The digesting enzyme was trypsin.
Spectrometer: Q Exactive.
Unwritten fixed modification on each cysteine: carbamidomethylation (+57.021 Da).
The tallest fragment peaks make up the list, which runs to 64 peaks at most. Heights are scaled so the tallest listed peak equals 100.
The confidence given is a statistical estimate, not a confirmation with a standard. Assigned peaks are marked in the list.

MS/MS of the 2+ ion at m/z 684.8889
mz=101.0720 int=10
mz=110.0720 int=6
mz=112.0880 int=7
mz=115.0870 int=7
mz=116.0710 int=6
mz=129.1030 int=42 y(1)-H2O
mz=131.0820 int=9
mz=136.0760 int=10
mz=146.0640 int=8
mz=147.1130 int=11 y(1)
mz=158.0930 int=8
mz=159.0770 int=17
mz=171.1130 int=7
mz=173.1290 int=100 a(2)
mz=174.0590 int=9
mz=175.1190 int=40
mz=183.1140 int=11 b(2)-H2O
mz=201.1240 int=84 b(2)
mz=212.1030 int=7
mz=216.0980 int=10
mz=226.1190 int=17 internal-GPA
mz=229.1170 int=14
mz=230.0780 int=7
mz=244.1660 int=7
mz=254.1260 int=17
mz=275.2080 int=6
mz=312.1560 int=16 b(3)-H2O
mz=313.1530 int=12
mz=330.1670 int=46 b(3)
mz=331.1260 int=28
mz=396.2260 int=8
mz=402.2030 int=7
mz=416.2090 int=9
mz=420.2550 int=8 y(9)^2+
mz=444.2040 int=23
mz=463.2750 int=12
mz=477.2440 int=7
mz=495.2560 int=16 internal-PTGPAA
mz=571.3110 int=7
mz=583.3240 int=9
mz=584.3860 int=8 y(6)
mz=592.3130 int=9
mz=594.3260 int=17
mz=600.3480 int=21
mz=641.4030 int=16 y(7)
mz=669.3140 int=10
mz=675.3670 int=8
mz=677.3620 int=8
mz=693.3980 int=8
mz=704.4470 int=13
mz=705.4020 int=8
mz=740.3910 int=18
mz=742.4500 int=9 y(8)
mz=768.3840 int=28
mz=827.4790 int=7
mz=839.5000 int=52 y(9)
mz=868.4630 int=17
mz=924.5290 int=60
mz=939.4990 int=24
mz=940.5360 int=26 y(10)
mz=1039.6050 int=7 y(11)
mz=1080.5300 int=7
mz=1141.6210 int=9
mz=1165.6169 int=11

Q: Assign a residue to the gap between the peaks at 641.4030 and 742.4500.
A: The step is 101.0470; threonine (T) has residue mass 101.0477 and matches it.

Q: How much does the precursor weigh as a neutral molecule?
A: The value is 1367.763 Da, the product of (m/z − 1.00728) and 2.

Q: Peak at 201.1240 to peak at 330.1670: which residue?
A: The separation is 129.0430, consistent with glutamate (E) at residue mass 129.0426.

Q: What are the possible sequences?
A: TVEVTPTGPAAVVK - confident, 99%

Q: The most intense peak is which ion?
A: mz=173.1290; ion=a(2); description=the first 2 residues (TV), charge 1+, minus CO